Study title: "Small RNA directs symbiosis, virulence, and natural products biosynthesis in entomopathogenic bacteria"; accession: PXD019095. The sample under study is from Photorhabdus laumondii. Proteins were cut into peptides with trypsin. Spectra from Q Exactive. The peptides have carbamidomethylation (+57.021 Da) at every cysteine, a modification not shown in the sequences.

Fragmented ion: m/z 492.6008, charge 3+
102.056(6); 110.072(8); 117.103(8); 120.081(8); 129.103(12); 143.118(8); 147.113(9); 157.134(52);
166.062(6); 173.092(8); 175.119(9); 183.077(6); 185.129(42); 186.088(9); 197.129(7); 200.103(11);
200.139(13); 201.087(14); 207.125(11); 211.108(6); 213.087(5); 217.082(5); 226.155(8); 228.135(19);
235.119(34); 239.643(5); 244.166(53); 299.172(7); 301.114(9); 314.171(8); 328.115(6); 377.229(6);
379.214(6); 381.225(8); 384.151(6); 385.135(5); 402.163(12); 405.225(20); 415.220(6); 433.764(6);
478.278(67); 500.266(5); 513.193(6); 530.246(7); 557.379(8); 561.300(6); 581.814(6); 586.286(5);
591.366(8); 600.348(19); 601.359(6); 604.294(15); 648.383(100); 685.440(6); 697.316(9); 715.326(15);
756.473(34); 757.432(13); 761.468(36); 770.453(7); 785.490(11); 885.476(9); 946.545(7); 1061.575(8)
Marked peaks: y1 +K (147.113), y2 +P (244.166), y3 +H (381.225), y4 +P (478.278), y4++ (239.643), y5 +L (591.366), y6 +G (648.383), y7 +I (761.468), y9 +GQ (946.545), y10 +D (1061.575), y11++ +T (581.814), b2 +LA (185.129), b3 +E (314.171), b4 +T (415.220), b5 +D (530.246), b7 +GQ (715.326), y1-H2O (129.103), y2-H2O (226.155), b7-H2O (697.316), a2 (157.134), internal-AE-CO (173.092), internal-AE-H2O (183.077), internal-GQ (186.088), internal-AE (201.087), internal-PH-CO (207.125), internal-TD (217.082), internal-PH (235.119), internal-DGQ (301.114), internal-TDGQ (402.163), internal-GLPH (405.225), imm(E) (102.056), imm(H) (110.072)
Proposed sequence: LAETDGQIGLPHPK
Probability: 99%
Formula: C65H106N18O21
Theoretical neutral mass: 1474.7780 Da
Source protein: Bifunctional protein PutA (putA, A0A6L9JJ78)
Measured neutral mass: 1474.781 Da
Stretches of unproven order: L1-A2, G6-Q7
Likely interfering peptide: VQAQGLVIR [z=2] - y1 (175.119), b2 (228.135), b3 (299.172), y5 (557.379), y6 (685.440), y7 (756.473)